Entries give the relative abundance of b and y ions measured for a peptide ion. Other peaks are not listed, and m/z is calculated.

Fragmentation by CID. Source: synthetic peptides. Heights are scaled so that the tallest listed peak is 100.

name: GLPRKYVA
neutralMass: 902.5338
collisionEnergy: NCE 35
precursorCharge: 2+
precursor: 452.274
x: [171.1128, 189.1234, 352.1867, 358.2161, 367.2214, 407.7503, 424.2667, 480.2816, 552.3616, 636.3828, 715.4250, 733.4355]
int: [10, 6, 2, 10, 100, 39, 5, 2, 13, 1, 15, 33]
label: ["b2", "y2", "y3", "b6²⁺", "y6²⁺", "b7²⁺", "b4", "y4", "b5", "y5", "b6", "y6"]

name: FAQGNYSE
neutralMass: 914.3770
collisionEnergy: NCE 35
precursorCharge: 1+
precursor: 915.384
x: [347.1714, 398.1558, 404.1928, 512.1987, 518.2358, 569.2202, 681.2991, 697.2787, 768.3159]
int: [6, 3, 4, 4, 20, 15, 100, 77, 49]
label: ["b3", "y3", "b4", "y4", "b5", "y5", "b6", "y6", "y7"]

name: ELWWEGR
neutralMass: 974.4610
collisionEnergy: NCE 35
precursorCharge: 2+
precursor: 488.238
x: [175.1190, 232.1404, 243.1339, 274.1348, 361.1830, 367.1745, 423.7165, 429.2133, 547.2623, 615.2925, 733.3416, 744.3351, 801.3566]
int: [6, 62, 13, 1, 100, 73, 4, 14, 100, 5, 45, 3, 1]
label: ["y1", "y2", "b2", "y4²⁺", "y3", "y5²⁺", "y6²⁺", "b3", "y4", "b4", "y5", "b5", "b6"]

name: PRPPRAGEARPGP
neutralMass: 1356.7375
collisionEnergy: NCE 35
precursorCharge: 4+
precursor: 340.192
x: [116.0706, 127.5842, 173.0921, 213.6266, 225.8065, 249.1452, 254.1611, 270.1448, 287.8279, 302.6875, 304.1666, 311.5069, 313.6665, 351.2139, 363.5406, 366.7168, 368.8685, 395.8915, 414.8987, 420.9022, 426.2459, 431.2381, 448.2667, 455.7463, 466.7567, 497.2831, 504.2727, 552.7991, 593.3336]
int: [7, 2, 4, 17, 2, 6, 6, 23, 5, 2, 5, 12, 1, 1, 67, 2, 8, 8, 100, 93, 46, 8, 2, 2, 11, 15, 6, 4, 2]
label: ["y1", "b2²⁺", "y2", "y4²⁺", "b6³⁺", "y5²⁺", "b2", "y3", "b8³⁺", "b5²⁺", "y9³⁺", "b9³⁺", "y6²⁺", "b3", "b10³⁺", "b7²⁺", "y11³⁺", "b11³⁺", "b12³⁺", "y12³⁺", "y4", "b8²⁺", "b4", "y9²⁺", "b9²⁺", "y5", "y10²⁺", "y11²⁺", "b11²⁺"]

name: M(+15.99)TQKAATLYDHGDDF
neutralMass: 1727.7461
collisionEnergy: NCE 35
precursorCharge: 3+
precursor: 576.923
x: [166.0863, 281.1132, 324.1627, 374.6866, 377.1489, 431.2286, 434.6590, 453.1616, 491.2010, 505.2439, 512.7603, 541.7249, 638.8032, 647.3181, 705.2474, 724.8274, 740.8388, 748.3658, 782.3408, 791.3626, 861.4499, 868.3108, 981.3948, 1082.4425]
int: [2, 6, 3, 5, 1, 9, 5, 2, 9, 2, 10, 8, 3, 4, 10, 35, 3, 7, 100, 1, 4, 25, 4, 1]
label: ["y1", "y2", "b6²⁺", "b7²⁺", "b3", "b8²⁺", "y7²⁺", "y4", "y8²⁺", "b4", "b9²⁺", "y9²⁺", "b11²⁺", "b6", "y6", "b13²⁺", "y13²⁺", "b7", "b14²⁺", "y14²⁺", "b8", "y7", "y8", "y9"]

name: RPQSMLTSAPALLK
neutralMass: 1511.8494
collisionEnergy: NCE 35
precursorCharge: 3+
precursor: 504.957
x: [254.1611, 260.1969, 271.1891, 300.6497, 306.7076, 350.2236, 357.1918, 373.2809, 400.7475, 407.7156, 444.3181, 451.2317, 457.2895, 469.2518, 486.7502, 541.3708, 570.7952, 600.2922, 612.4079, 627.3372, 683.8792, 699.4399, 713.3763, 800.4876, 814.4240, 913.5717]
int: [4, 2, 14, 2, 2, 10, 40, 2, 38, 64, 4, 24, 18, 26, 100, 74, 2, 20, 26, 6, 6, 40, 20, 26, 6, 4]
label: ["b2", "y2", "y5²⁺", "b5²⁺", "y6²⁺", "y7²⁺", "b6²⁺", "y3", "y8²⁺", "b7²⁺", "y4", "b8²⁺", "y9²⁺", "b4", "b9²⁺", "y5", "b11²⁺", "b5", "y6", "b12²⁺", "b13²⁺", "y7", "b6", "y8", "b7", "y9"]

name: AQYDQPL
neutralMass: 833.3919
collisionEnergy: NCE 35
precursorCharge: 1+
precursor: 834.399
x: [357.2133, 363.1663, 472.2402, 478.1932, 606.2518, 635.3035, 703.3046]
int: [2, 5, 2, 12, 100, 7, 4]
label: ["y3", "b3", "y4", "b4", "b5", "y5", "b6"]

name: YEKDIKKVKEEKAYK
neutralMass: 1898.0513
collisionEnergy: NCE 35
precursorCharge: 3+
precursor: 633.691
x: [293.1132, 310.1761, 381.2133, 384.2003, 421.2082, 448.2478, 453.2582, 497.7820, 502.7924, 509.3082, 536.2351, 561.8295, 566.8398, 625.8770, 638.3508, 649.3192, 682.4190, 695.8824, 739.9325, 759.9299, 767.3934, 777.4141, 795.4485, 803.9800, 868.5013, 876.9802, 895.4883, 905.5091, 994.5568, 1004.5775, 1122.6517]
int: [15, 3, 8, 1, 4, 5, 9, 10, 18, 10, 51, 22, 36, 18, 3, 10, 41, 12, 60, 13, 24, 12, 63, 57, 17, 100, 13, 5, 10, 7, 3]
label: ["b2", "y2", "y3", "y6²⁺", "b3", "y7²⁺", "b7²⁺", "y8²⁺", "b8²⁺", "y4", "b4", "y9²⁺", "b9²⁺", "y10²⁺", "y5", "b5", "y11²⁺", "b11²⁺", "y12²⁺", "b12²⁺", "y6", "b6", "b13²⁺", "y13²⁺", "y14²⁺", "b14²⁺", "y7", "b7", "y8", "b8", "y9"]